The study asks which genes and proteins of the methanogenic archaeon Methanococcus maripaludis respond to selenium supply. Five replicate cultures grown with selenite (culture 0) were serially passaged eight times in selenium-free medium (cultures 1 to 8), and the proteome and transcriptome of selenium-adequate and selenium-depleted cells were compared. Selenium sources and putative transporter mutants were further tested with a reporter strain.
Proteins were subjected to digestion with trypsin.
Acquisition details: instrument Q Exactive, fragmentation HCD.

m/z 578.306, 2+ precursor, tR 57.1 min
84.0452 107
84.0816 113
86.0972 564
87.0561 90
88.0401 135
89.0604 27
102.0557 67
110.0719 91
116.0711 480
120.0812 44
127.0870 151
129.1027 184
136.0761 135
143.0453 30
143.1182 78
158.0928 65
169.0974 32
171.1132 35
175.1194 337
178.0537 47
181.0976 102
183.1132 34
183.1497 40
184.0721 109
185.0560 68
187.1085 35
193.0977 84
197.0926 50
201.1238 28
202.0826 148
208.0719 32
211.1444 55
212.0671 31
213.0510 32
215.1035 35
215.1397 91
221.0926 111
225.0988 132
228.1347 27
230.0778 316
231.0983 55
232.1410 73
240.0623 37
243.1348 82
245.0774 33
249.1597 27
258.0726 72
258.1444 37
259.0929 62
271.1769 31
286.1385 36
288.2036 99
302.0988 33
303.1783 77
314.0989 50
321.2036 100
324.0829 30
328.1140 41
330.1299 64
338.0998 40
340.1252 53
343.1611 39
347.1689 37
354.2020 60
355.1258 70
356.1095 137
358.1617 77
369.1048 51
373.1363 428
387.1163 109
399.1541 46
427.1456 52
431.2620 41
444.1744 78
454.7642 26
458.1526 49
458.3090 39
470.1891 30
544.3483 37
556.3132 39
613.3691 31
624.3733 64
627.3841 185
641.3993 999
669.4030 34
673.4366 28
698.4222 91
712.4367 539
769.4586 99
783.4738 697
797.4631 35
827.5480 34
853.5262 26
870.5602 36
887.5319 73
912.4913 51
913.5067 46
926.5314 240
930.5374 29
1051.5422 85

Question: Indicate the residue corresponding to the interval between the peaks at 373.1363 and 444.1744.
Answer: The gap equals 71.0381 and corresponds to alanine (A), which has a residue mass of 71.0371.

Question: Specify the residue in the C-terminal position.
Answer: Arginine, R.

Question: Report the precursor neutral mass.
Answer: The expression (m/z − 1.00728) × 2 evaluates to 1154.597 Da.

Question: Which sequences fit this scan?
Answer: NDE(me)AAPLE(me)LR (0.90)

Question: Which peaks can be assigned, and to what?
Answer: 175.1194 is y1+ +R | 288.2036 is y2+ +L | 431.2620 is y3+ +E(me) | 544.3483 is y4+ +L | 641.3993 is y5+ +P | 321.2036 is y5++ | 712.4367 is y6+ +A | 783.4738 is y7+ +A | 926.5314 is y8+ +E(me) | 230.0778 is b2+ +ND | 373.1363 is b3+ +E(me) | 444.1744 is b4+ +A | 158.0928 is y1-NH3+ | 271.1769 is y2-NH3+ | 624.3733 is y5-NH3+ | 454.7642 is y8-H2O++ | 212.0671 is b2-H2O+ | 213.0510 is b2-NH3+ | 355.1258 is b3-H2O+ | 356.1095 is b3-NH3+ | 427.1456 is b4-NH3+ | 87.0561 is a1+ | 202.0826 is a2+ | 169.0974 is internal AP | 183.1497 is internal PL-CO | 187.1085 is internal E(me)A-CO | 197.0926 is internal E(me)A-H2O | 211.1444 is internal PL | 215.1035 is internal E(me)A | 231.0983 is internal DE(me)-CO | 259.0929 is internal DE(me) | 286.1385 is internal E(me)AA | 330.1299 is internal DE(me)A | 354.2020 is internal PLE(me) | 86.0972 is Imm-L/I | 88.0401 is Imm-D

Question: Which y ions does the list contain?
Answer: y1, y2, y3, y4, y5, y6, y7 and y8.